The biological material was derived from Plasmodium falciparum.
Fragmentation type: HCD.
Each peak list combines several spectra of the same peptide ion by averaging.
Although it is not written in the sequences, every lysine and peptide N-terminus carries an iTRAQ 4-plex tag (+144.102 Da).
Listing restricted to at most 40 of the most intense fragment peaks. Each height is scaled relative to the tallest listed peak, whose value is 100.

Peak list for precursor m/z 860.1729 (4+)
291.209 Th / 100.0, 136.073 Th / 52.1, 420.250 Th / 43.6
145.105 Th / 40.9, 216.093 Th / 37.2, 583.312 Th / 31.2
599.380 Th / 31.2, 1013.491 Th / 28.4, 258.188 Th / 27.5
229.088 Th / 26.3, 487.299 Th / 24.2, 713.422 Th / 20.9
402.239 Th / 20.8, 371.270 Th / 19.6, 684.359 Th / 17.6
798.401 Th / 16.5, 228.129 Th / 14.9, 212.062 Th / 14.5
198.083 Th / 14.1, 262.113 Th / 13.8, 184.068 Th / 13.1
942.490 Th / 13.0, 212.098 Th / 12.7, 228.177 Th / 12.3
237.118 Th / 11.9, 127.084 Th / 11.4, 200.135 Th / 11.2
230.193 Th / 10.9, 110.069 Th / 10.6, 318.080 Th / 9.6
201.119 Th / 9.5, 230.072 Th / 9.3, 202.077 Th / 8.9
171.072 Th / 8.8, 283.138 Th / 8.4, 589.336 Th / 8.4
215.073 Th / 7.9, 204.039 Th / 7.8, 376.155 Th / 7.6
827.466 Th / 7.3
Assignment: LIDINNDSTNNSLNTYFNNISQNTYEK, probable, 90%
Modifications: only the fixed ones
Bonds covered: 12 of 26
Order not fixed by the main ion series: D3-I4, S8-I20, S21-Q22
Fragment annotation: 291.209 y1 +K, 420.250 y2 +E, 583.312 y3 +Y, 684.359 y4 +T, 798.401 y5 +N, 1013.491 y7 +SQ, 258.188 b1 +L, 371.270 b2 +I, 599.380 b4 +DI, 713.422 b5 +N, 827.466 b6 +N, 942.490 b7 +D, 402.239 y2-H2O, 230.193 a1, 184.068 int(NS-H2O), 198.083 int(TN-H2O), 200.135 int(IN-CO), 201.119 int(SL), 202.077 int(NS), 216.093 int(TN), 228.129 int(IN), 229.088 int(NN), 230.072 int(ND), 262.113 int(FN), 376.155 int(FNN), 136.073 Y immonium, 145.105 whole tag